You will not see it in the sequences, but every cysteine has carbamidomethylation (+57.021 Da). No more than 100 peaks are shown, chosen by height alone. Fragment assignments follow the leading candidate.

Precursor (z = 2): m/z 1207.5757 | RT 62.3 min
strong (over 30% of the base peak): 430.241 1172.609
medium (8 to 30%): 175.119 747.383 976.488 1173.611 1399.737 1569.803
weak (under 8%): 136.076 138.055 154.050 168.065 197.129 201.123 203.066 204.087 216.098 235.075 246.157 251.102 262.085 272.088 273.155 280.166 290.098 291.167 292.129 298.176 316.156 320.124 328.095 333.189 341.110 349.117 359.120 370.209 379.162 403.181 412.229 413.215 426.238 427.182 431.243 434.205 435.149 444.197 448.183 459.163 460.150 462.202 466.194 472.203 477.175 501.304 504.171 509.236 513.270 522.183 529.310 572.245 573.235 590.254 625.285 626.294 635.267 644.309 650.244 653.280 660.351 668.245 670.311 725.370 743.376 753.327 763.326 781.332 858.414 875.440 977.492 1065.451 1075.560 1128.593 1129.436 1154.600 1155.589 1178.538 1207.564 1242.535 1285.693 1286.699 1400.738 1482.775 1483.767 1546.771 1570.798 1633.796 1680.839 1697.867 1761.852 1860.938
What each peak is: 175.119 y1 +R; 246.157 y2 +A; 333.189 y3 +S; 430.241 y4 +P; 529.310 y5 +V; 660.351 y6 +M; 747.383 y7 +S; 875.440 y8 +Q; 976.488 y9 +T; 1075.560 y10 +V; 1172.609 y11 +P; 1285.693 y12 +I; 1399.737 y13 +N; 1546.771 y14 +M(+15.99); 1633.796 y15 +S; 1761.852 y16 +Q; 201.123 b2 +LS; 403.181 b4 +DS; 653.280 b6 +SY; 781.332 b7 +Q; 1129.436 b10 +SM(+15.99)N; 1242.535 b11 +I; 412.229 y4-H2O; 413.215 y4-NH3; 858.414 y8-NH3; 1154.600 y11-H2O; 1155.589 y11-NH3; 1482.775 y14-CH4SO; 1569.803 y15-CH4SO; 1697.867 y16-CH4SO; 1860.938 y17-CH4SO; 472.203 b5-H2O; 635.267 b6-H2O; 763.326 b7-H2O; 1065.451 b10-CH4SO; 1178.538 b11-CH4SO; 625.285 a6; 1207.564 parent^2; 197.129 internal-PV; 203.066 internal-SD; 216.098 internal-QS; 235.075 internal-SM(+15.99); 251.102 internal-SY; 262.085 internal-M(+15.99)N; 272.088 internal-SDS-H2O; 280.166 internal-PVT-H2O; 290.098 internal-SDS; 292.129 internal-YQ; 298.176 internal-PVT; 349.117 internal-SM(+15.99)N; 379.162 internal-SYQ; 426.238 internal-PVTQ; 448.183 internal-TQSM; 462.202 internal-SM(+15.99)NI; 466.194 internal-SSYQ; 477.175 internal-QSM(+15.99)N; 513.270 internal-PVTQS; 644.309 internal-PVTQSM; 136.076 Imm-Y; 431.243 y4 M+1; 977.492 y9 M+1; 1173.611 y11 M+1; 1286.699 y12 M+1; 1400.738 y13 M+1; 1483.767 y14-CH4SO M+1; 1570.798 y15-CH4SO M+1
Proposed sequence: LSDSSYQSM(+15.99)NIPVTQSMVPSAR, 0.99
Calculated mass: 2413.1254 Da | Precursor mass error: +4.8 ppm | Bonds covered: 18 of 21 | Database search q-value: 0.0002 | Observed mass: 2413.137 Da | Stretches of unproven order: L1-S2, D3-S4, S5-Y6

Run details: The peptides come from proteins digested with trypsin. Instrument for these spectra: Q Exactive.